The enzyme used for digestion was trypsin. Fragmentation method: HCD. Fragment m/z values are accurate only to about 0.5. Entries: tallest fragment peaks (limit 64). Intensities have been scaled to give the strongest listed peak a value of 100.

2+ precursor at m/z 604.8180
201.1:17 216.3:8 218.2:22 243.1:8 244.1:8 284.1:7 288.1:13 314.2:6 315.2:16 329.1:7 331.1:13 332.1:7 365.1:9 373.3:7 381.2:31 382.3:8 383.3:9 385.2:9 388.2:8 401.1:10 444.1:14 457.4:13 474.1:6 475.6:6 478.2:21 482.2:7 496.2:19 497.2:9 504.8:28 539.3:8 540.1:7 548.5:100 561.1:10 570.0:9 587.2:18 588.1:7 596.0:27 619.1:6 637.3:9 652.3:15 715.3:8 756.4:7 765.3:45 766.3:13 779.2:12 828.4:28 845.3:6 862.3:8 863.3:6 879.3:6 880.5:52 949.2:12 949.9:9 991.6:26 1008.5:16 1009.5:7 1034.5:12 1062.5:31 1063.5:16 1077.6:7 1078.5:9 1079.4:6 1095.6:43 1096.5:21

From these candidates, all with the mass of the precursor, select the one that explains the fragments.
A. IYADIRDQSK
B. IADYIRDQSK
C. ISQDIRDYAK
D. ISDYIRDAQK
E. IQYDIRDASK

The answer is ISQDIRDYAK, option C. Looking at matched b and y ions, we get 4 for A, 4 for B, 17 for C, 7 for D and 3 for E.

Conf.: confident, 99%
Peak annotations: 201.1 (b_2); 218.2 (y_2); 329.1 (b_3); 381.2 (y_3); 382.3 (y_3 iso1); 383.3 (y_6^2+); 444.1 (b_4); 478.2 (y_4-18); 496.2 (y_4); 504.8 (y_8^2+); 539.3 (b_5-18 or y_9-18^2+); 548.5 (y_9^2+); 596.0 (prec-18^2+); 652.3 (y_5); 765.3 (y_6); 766.3 (y_6 iso1); 828.4 (b_7); 880.5 (y_7); 1008.5 (y_8); 1009.5 (y_8 iso1); 1034.5 (a_9); 1062.5 (b_9); 1063.5 (b_9 iso1); 1077.6 (y_9-18); 1078.5 (y_9-17); 1079.4 (y_9-17 iso1); 1095.6 (y_9); 1096.5 (y_9 iso1)